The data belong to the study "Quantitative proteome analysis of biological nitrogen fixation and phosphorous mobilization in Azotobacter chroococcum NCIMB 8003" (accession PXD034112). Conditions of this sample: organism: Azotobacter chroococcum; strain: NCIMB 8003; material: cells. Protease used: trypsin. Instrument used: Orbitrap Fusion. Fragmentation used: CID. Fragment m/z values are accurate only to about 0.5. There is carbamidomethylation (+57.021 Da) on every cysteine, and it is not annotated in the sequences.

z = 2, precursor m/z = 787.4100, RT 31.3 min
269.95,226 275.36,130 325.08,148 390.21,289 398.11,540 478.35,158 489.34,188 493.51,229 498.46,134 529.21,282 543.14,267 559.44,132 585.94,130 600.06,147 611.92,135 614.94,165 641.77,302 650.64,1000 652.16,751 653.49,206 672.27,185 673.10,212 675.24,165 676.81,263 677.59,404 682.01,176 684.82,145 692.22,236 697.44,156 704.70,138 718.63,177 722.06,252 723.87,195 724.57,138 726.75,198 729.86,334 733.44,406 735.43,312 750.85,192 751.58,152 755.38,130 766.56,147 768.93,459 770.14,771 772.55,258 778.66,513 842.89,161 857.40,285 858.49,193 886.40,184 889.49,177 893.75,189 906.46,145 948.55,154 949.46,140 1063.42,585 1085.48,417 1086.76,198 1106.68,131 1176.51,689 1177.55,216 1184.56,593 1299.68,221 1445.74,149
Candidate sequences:
  YRNIGICAHVDAGK (90%)
PTMs: only the fixed ones | Calculated mass: 1572.7831 Da | Precursor error: +14.2 ppm | Intensity explained: 26% | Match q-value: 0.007 | Measured neutral mass: 1572.805 Da
Explained peaks: 650.64 (b11 2+), 1184.56 (b10), 778.66 (precursor-H2O 2+), 1085.48 (b9), 390.21 (y4), 857.40 (y8), 529.21 (b4-H2O), 1299.68 (b11), 858.49 (y8 M+1), 489.34 (y5), 697.44 (y7), 948.55 (b8), 275.36 (y3)